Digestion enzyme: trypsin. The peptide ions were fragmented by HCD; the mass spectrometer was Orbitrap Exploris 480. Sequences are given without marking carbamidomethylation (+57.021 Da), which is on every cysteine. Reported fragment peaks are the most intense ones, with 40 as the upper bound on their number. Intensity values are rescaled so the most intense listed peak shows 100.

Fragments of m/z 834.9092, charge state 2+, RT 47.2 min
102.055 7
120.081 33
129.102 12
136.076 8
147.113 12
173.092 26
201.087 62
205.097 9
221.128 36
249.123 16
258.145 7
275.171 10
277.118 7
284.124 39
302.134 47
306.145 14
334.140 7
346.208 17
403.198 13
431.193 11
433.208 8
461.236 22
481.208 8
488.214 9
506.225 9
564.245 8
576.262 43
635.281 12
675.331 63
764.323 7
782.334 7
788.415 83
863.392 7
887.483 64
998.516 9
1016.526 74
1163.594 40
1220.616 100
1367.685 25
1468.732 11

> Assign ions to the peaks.
102.055 = imm E, 120.081 = imm F, 129.102 = y1-H2O, 147.113 = y1, 173.092 = a2, 201.087 = b2, 205.097 = internal-FG, 221.128 = internal-TF-CO, 249.123 = internal-TF, 258.145 = y2-NH3, 275.171 = y2, 277.118 = internal-FE, 284.124 = b3-H2O, 302.134 = b3, 306.145 = internal-TFG, 334.140 = internal-GFE, 346.208 = y3, 431.193 = b4-H2O, 433.208 = internal-GFEV, 461.236 = y4, 481.208 = internal-FGFE, 488.214 = b5-H2O, 506.225 = b5, 576.262 = y5, 635.281 = b6-H2O, 675.331 = y6, 764.323 = b7-H2O, 782.334 = b7, 788.415 = y7, 863.392 = b8-H2O, 887.483 = y8, 998.516 = y9-H2O, 1016.526 = y9, 1163.594 = y10, 1220.616 = y11, 1367.685 = y12, 1468.732 = y13

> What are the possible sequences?
AETFGFEVIVDDAQK (confidence 0.99)

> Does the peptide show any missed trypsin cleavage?
There are none.

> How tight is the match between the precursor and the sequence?
That is an error of -0.3 ppm, since the calculated m/z is 834.9094.